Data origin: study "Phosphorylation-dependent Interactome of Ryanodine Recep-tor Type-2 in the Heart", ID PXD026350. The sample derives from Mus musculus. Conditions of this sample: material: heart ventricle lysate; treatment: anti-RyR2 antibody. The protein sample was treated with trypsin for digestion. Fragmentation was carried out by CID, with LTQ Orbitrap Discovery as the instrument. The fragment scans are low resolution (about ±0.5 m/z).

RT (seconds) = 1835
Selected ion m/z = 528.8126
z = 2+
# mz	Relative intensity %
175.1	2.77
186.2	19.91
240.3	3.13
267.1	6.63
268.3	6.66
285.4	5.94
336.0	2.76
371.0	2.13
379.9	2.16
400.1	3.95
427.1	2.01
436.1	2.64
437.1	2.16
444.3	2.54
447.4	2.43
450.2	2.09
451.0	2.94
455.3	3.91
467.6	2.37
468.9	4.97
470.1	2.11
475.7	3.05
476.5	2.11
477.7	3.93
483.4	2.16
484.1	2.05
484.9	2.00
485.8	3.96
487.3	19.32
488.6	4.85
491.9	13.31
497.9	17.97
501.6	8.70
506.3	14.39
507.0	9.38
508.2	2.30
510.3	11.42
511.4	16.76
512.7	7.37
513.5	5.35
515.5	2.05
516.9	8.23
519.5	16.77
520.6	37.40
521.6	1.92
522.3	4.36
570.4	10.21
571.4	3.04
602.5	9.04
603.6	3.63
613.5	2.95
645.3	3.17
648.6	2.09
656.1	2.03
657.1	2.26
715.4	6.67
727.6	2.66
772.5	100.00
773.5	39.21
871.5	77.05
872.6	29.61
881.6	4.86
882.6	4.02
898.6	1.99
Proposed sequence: (cam)-KVGIDNVVR
How sure: 0.70
Alternatives: K(cam)VGIDNVVR 0.20
Localization is not certain.
Protein match: Titin (Ttn, A2ASS6)
Residues: 20431-20439
Organism: Mus musculus
Fragment matches (first sequence): y1 +R at 175.1, y4 +NVV at 487.3, y5 +D at 602.5, y7 +GI at 772.5, y8 +V at 871.5, b1 +(cam)-K at 186.2, b2 +V at 285.4, b4 +GI at 455.3, b5 +D at 570.4, b8 +NVV at 882.6, b2-NH3 at 268.3, b5 isotope at 571.4, y5 isotope at 603.6, y7 isotope at 773.5, y8 isotope at 872.6